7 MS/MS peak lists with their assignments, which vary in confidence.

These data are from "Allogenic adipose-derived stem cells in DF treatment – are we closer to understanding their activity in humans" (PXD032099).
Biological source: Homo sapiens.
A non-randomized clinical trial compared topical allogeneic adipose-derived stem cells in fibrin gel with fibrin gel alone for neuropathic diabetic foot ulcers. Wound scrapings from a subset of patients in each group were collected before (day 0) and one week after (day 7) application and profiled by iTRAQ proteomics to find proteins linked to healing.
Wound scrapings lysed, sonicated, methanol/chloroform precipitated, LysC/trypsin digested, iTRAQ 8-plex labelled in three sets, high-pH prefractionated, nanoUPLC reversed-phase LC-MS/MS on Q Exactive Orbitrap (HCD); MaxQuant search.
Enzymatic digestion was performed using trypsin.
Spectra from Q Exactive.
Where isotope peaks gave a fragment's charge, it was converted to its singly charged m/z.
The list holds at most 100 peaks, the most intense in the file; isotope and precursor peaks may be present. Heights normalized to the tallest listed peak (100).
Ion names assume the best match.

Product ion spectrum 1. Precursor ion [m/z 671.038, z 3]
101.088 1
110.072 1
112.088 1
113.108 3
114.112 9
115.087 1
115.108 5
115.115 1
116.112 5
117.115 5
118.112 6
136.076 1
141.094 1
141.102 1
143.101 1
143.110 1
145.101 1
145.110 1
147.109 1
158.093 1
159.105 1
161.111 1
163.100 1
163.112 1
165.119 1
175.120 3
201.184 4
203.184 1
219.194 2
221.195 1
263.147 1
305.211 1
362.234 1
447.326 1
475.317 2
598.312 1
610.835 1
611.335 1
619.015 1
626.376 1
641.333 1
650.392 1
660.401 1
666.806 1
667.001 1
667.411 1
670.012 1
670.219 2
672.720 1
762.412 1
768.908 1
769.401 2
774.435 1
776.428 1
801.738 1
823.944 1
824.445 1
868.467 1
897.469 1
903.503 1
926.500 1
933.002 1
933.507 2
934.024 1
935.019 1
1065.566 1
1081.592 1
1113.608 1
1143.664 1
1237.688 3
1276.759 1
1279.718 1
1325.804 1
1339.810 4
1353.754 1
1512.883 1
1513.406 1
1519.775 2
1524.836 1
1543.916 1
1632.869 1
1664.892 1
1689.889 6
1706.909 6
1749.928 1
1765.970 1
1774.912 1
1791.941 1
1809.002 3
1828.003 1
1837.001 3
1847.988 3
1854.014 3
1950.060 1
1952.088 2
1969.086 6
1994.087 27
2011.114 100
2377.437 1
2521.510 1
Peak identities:
m/z 175.120: y1
m/z 641.333: y7
m/z 769.401: y9
m/z 868.467: y10
m/z 1081.592: y12
m/z 1237.688: y13
m/z 768.908: y16^2
m/z 362.234: b1
m/z 475.317: b2
m/z 774.435: b5
m/z 1143.664: b8
m/z 1765.970: b16
m/z 1837.001: b17
m/z 158.093: y1-17
m/z 610.835: y13-17^2
m/z 1519.775: y16-17
m/z 1632.869: y17-17
m/z 1353.754: b11-17
m/z 762.412: b13-17^2
m/z 447.326: a2
m/z 1809.002: a17
m/z 2011.114: parent
m/z 112.088: imm R-17
m/z 113.108: tag reporter
m/z 114.112: tag reporter
m/z 115.108: tag reporter
m/z 115.115: tag reporter
m/z 116.112: tag reporter
m/z 117.115: tag reporter
m/z 118.112: tag reporter
Suggested sequence: [iTRAQ8plex]-GLP[Oxidation]GERGRVGAP[Oxidation]GPAGAR
Chance of being right: 35%
Close rivals: nothing close

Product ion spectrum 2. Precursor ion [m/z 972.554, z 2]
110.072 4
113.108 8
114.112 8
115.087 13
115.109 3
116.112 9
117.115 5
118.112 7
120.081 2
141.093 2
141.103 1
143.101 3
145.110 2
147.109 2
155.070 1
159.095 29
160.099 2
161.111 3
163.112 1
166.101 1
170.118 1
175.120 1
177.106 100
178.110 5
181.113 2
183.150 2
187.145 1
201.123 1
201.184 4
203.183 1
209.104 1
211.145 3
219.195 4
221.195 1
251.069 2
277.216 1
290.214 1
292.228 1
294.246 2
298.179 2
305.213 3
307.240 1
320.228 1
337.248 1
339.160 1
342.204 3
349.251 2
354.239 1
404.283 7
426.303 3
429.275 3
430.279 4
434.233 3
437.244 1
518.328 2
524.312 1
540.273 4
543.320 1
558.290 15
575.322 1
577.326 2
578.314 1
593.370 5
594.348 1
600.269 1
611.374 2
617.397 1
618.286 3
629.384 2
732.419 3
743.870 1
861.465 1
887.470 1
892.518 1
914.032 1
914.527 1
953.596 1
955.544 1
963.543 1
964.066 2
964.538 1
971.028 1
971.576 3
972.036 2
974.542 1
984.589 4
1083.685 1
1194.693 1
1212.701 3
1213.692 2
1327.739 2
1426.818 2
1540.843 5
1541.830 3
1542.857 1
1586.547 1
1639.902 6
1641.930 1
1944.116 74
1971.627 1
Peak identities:
m/z 984.589: y10
m/z 1212.701: y12
m/z 1327.739: y13
m/z 1426.818: y14
m/z 1540.843: y15
m/z 404.283: b1
m/z 518.328: b2
m/z 617.397: b3
m/z 732.419: b4
m/z 861.465: b5
m/z 914.032: b15^2
m/z 1194.693: y12-18
m/z 1944.116: parent
m/z 305.213: tag ion
m/z 113.108: tag reporter
m/z 114.112: tag reporter
m/z 115.109: tag reporter
m/z 116.112: tag reporter
m/z 117.115: tag reporter
m/z 118.112: tag reporter
m/z 914.527: b15^2+i
Suggested sequence: [iTRAQ8plex]-VNVDEVGGEALGRLLV
Chance of being right: 85%
Close rivals: nothing close

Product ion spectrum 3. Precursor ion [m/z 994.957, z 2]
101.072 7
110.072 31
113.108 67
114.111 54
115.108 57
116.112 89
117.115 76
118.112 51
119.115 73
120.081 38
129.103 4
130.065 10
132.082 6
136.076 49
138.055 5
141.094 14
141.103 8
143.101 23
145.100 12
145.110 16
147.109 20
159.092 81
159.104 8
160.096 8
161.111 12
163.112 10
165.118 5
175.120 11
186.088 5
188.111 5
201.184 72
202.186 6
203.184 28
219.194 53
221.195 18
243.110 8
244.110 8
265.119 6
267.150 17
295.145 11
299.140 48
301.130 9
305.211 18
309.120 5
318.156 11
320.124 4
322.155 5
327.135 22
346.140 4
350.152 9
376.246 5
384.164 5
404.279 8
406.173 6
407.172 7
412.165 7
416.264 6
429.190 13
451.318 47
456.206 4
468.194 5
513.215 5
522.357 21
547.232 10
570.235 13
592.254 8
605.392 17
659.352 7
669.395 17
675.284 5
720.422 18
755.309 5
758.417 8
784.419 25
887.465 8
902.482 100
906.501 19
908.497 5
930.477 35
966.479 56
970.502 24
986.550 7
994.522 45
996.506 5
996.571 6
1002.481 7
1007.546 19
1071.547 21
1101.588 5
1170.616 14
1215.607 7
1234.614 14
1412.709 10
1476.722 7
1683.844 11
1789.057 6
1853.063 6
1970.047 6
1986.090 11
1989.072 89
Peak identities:
m/z 451.318: y1
m/z 522.357: y2
m/z 669.395: y3
m/z 784.419: y4
m/z 970.502: y5
m/z 1071.547: y6
m/z 1234.614: y7
m/z 1476.722: y10
m/z 327.135: b2
m/z 513.215: b3
m/z 570.235: b4
m/z 755.309: b6
m/z 605.392: y3-64
m/z 720.422: y4-64
m/z 906.501: y5-64
m/z 1007.546: y6-64
m/z 1170.616: y7-64
m/z 1412.709: y10-64
m/z 309.120: b2-18
m/z 299.140: a2
m/z 243.110: internal GGQ
m/z 301.130: internal WGG
m/z 406.173: internal GGQY
m/z 407.172: internal YWG
m/z 429.190: internal WGGQ
m/z 101.072: imm Q
m/z 136.076: imm Y
m/z 159.092: imm W
m/z 305.211: tag ion
m/z 113.108: tag reporter
m/z 114.111: tag reporter
m/z 115.108: tag reporter
m/z 116.112: tag reporter
m/z 117.115: tag reporter
m/z 118.112: tag reporter
m/z 119.115: tag reporter
m/z 160.096: imm W+i
Suggested sequence: YYWGGQYTWDM[Oxidation]AK[iTRAQ8plex]
Chance of being right: 99%
Close rivals: nothing close

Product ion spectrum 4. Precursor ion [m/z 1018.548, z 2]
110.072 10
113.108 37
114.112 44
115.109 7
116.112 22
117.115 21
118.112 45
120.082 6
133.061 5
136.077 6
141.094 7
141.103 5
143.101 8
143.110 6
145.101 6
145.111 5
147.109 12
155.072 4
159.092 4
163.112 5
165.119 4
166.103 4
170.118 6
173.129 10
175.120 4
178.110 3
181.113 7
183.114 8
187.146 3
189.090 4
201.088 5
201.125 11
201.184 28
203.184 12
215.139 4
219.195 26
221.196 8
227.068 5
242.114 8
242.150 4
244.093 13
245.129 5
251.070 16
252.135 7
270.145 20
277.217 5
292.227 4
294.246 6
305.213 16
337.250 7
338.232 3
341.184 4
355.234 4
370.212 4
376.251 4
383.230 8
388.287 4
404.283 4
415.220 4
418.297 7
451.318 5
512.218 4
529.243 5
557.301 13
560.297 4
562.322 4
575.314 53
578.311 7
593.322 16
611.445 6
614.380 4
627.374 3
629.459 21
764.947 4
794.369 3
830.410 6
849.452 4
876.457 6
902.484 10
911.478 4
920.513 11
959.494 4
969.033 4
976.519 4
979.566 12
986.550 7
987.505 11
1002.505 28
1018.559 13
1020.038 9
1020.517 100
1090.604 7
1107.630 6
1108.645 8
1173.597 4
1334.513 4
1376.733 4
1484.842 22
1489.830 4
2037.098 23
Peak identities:
m/z 133.061: y1
m/z 979.566: y6
m/z 1107.630: y7
m/z 969.033: y14^2
m/z 201.125: b2
m/z 830.410: b7
m/z 1489.830: b10
m/z 244.093: y2-18
m/z 1090.604: y7-17
m/z 183.114: b2-18
m/z 270.145: b3-18
m/z 383.230: b4-18
m/z 911.478: b8-18
m/z 173.129: a2
m/z 1018.559: parent^2
m/z 159.092: imm W
m/z 305.213: tag ion
m/z 113.108: tag reporter
m/z 114.112: tag reporter
m/z 115.109: tag reporter
m/z 116.112: tag reporter
m/z 117.115: tag reporter
m/z 118.112: tag reporter
Suggested sequence: VTSIQDWVQK[iTRAQ8plex]TIAEN
Chance of being right: 90%
Close rivals: nothing close

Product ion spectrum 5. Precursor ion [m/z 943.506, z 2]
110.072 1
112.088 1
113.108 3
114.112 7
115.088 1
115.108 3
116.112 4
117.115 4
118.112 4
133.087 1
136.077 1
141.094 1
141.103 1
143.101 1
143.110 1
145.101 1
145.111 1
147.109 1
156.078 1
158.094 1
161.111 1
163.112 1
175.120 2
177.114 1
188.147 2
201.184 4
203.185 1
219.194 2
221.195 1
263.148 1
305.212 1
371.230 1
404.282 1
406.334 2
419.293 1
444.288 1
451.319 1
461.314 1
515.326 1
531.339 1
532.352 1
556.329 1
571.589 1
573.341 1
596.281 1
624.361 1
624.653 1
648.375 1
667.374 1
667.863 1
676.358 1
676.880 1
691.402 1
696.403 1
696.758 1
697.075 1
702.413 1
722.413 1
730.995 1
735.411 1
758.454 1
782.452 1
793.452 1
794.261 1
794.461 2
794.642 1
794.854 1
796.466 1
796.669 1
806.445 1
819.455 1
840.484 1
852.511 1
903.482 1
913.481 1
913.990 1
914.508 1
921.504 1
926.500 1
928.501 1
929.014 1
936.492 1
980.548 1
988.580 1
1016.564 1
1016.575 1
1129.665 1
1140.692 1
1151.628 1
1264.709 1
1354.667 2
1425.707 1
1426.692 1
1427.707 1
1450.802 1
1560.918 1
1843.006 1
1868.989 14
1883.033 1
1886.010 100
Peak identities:
m/z 175.120: y1
m/z 735.411: y7
m/z 1354.667: y14
m/z 1425.707: y15
m/z 461.314: b1
m/z 532.352: b2
m/z 980.548: b6
m/z 1151.628: b9
m/z 1264.709: b10
m/z 676.358: b11^2
m/z 1450.802: b12
m/z 158.094: y1-17
m/z 515.326: b2-17
m/z 667.374: b11-18^2
m/z 667.863: b11-17^2
m/z 1886.010: parent
m/z 112.088: imm R-17
m/z 136.077: imm Y
m/z 305.212: tag ion
m/z 113.108: tag reporter
m/z 114.112: tag reporter
m/z 115.108: tag reporter
m/z 116.112: tag reporter
m/z 117.115: tag reporter
m/z 118.112: tag reporter
Suggested sequence: [iTRAQ8plex]-RAPSTYGGGLSVSSSR
Chance of being right: 60%
Close rivals: nothing close

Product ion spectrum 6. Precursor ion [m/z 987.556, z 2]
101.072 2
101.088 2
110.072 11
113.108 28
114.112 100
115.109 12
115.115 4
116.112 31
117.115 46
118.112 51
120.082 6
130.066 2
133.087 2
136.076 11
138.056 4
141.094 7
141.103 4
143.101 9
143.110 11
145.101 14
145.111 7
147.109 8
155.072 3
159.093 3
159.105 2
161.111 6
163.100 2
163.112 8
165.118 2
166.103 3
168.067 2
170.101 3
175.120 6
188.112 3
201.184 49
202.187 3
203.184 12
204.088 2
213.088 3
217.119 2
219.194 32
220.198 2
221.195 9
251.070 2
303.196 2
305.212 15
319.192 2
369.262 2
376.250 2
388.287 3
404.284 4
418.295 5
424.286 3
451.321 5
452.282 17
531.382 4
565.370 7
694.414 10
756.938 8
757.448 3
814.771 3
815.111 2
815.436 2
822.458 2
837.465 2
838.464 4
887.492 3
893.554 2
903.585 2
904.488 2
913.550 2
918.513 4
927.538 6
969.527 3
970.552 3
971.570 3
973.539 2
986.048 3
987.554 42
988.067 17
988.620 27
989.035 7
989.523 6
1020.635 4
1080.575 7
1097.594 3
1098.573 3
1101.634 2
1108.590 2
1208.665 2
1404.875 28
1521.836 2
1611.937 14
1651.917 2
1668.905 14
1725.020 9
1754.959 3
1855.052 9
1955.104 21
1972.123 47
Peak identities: none made
Suggested sequence: none found

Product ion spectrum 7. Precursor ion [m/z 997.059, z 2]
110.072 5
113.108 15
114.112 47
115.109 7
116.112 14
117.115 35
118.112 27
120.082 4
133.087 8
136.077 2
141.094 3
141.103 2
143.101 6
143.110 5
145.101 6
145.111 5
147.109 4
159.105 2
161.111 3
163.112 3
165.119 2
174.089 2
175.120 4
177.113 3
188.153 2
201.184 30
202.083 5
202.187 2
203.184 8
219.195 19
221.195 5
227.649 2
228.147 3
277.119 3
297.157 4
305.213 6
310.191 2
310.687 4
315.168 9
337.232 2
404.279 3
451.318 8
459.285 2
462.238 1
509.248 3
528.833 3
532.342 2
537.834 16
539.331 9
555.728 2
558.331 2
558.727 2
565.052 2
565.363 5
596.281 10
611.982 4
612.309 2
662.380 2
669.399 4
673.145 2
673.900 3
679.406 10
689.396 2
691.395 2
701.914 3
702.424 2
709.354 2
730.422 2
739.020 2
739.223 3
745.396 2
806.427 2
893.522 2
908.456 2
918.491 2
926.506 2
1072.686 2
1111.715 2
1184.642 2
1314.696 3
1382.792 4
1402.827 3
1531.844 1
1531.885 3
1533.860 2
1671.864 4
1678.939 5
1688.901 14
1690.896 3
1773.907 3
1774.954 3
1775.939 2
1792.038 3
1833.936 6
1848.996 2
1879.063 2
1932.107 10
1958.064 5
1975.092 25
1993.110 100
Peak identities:
m/z 451.318: y1
m/z 565.363: y2
m/z 679.406: y3
m/z 1111.715: y4
m/z 1402.827: y6
m/z 701.914: y6^2
m/z 1531.885: y7
m/z 1678.939: y8
m/z 1792.038: y9
m/z 1879.063: y10
m/z 202.083: b2
m/z 315.168: b3
m/z 462.238: b4
m/z 1314.696: b8
m/z 662.380: y3-17
m/z 297.157: b3-18
m/z 174.089: a2
m/z 1993.110: parent
m/z 136.077: imm Y
m/z 305.213: tag ion
m/z 113.108: tag reporter
m/z 114.112: tag reporter
m/z 115.109: tag reporter
m/z 116.112: tag reporter
m/z 117.115: tag reporter
m/z 118.112: tag reporter
Suggested sequence: NSLFEYQK[iTRAQ8plex]NNK[iTRAQ8plex]
Chance of being right: 90%
Close rivals: nothing close